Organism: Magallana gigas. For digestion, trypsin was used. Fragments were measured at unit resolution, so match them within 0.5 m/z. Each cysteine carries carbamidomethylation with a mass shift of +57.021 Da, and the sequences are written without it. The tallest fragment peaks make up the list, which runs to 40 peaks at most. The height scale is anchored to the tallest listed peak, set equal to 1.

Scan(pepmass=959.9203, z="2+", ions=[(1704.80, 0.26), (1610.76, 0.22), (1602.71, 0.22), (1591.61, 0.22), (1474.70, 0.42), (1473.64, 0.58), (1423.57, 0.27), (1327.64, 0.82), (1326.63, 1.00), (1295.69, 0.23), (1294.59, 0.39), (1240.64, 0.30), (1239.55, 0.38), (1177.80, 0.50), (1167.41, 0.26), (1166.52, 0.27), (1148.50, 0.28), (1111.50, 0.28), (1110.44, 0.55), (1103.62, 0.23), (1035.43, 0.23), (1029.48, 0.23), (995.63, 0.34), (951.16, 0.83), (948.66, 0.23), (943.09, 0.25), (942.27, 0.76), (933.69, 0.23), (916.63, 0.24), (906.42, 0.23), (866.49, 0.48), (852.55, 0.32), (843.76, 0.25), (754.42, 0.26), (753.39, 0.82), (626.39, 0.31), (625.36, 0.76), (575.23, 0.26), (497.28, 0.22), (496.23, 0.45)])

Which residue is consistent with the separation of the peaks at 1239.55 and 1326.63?
Observed difference: 87.08. Matching residue: serine (S). Residue mass: 87.03.

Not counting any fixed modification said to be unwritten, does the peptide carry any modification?
No.

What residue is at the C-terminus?
K = lysine.

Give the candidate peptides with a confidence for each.
SQTEFSEDELQEWYK - very strong

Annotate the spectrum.
496.23: y3, 575.23: b5-H2O, 625.36: y4, 626.39: y4+i, 753.39: y5, 754.42: y5+i, 852.55: y13(2+), 866.49: y6, 906.42: b8-H2O, 916.63: y14(2+), 951.16: parent-H2O(2+), 995.63: y7, 1035.43: b9-H2O, 1110.44: y8, 1111.50: y8+i, 1148.50: b10-H2O, 1166.52: b10, 1239.55: y9, 1240.64: y9+i, 1294.59: b11, 1295.69: b11+i, 1326.63: y10, 1327.64: y10+i, 1423.57: b12, 1473.64: y11, 1474.70: y11+i, 1591.61: b13-H2O, 1602.71: y12

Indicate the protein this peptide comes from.
CAP-Gly domain-containing linker protein 3 (CGI_10009977, K1PC32), residues 18 to 32; the same sequence is also encoded elsewhere (other genes: 1).

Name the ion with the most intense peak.
The annotation at m/z 1326.63 is y10, which stands for the last 10 residues (SEDELQEWYK), charge 1+.

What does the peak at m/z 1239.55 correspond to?
m/z 1239.55 is due to y9, that is, the last 9 residues (EDELQEWYK), charge 1+.